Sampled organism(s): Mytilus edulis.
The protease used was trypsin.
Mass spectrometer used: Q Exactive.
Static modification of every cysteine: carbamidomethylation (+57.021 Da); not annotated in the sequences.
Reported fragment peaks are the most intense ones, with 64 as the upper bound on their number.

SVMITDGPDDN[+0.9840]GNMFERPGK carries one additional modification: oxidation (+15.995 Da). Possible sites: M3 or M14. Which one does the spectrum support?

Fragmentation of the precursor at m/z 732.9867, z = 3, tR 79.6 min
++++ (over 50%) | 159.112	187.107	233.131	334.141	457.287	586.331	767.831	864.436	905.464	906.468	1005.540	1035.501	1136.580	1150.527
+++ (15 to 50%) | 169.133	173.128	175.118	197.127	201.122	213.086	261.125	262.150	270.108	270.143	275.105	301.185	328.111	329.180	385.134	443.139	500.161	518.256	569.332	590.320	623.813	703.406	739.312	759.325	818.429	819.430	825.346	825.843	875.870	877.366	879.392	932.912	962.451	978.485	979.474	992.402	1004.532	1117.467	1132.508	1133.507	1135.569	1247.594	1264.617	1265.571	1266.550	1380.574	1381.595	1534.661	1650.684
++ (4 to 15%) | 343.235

So it is M3: SVM[+15.9949]ITDGPDDN[+0.9840]GNMFERPGK. The assignment to M3 agrees with b(3) at 334.141, y(9) at 1035.501 and y(10) at 1150.527, while the assignment to M14 does not.

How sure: 99%
Interpreted peaks: y(3) = 301.185; y(4) = 457.287; y(5) = 586.331; y(7) = 864.436; y(8) = 978.485; y(9) = 1035.501; y(9)^2 = 518.256; y(10) = 1150.527; y(11) = 1265.571; y(12) = 1380.574; y(13)^2 = 739.312; y(14) = 1534.661; y(14)^2 = 767.831; y(15)^2 = 825.346; y(16)^2 = 875.870; b(2) = 187.107; b(3) = 334.141; y(10)-H2O = 1132.508; y(10)-NH3 = 1133.507; y(14)-NH3^2 = 759.325; b(3)-CH4SO = 270.143; a(2) = 159.112; internal PD = 213.086; internal M[+15.9949]I-CO = 233.131; internal M[+15.9949]I = 261.125; internal DGP = 270.108; internal PDD = 328.111; internal DGPD = 385.134; internal PDDN[+0.9840] = 443.139; internal PDDN[+0.9840]G = 500.161; y(15)^2+i = 825.843